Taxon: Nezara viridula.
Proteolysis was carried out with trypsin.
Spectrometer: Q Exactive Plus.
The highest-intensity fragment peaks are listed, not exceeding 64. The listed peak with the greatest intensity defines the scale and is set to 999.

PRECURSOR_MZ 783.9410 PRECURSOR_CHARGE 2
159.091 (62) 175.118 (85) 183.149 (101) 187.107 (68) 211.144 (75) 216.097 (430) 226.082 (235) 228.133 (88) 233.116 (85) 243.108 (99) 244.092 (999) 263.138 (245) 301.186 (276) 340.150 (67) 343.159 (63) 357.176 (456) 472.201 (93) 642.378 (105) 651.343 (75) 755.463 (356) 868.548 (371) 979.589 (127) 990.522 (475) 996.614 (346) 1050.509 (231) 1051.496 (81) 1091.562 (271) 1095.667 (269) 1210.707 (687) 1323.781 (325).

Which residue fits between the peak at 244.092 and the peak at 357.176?
The two peaks differ by 113.084; this matches leucine or isoleucine (L/I), residue mass 113.084.

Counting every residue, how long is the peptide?
The peptide is 14 residues long.

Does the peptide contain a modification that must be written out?
Modifications to report: none.

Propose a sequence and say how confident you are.
NEIDVQLLDLLGPK
Assignment confidence: 0.99

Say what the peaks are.
- b2+, 244.092
- y11+, 1210.707
- b3+, 357.176
- a2+, 216.097
- y8+, 868.548
- y7+, 755.463
- y9+, 996.614
- y12+, 1323.781
- y3+, 301.186
- y10+, 1095.667
- b2-H2O+, 226.082
- y9-NH3+, 979.589
- y6+, 642.378
- b4+, 472.201
- internal VQ, 228.133
- b3-NH3+, 340.150
- internal DVQ, 343.159

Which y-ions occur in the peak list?
y3, y6, y7, y8, y9, y10, y11 and y12.

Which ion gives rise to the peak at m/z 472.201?
The ion at m/z 472.201 is b4+, corresponding to the first 4 residues (NEID), charge 1+.

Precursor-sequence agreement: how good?
Error in ppm: +0.6 (calculated m/z 783.9405).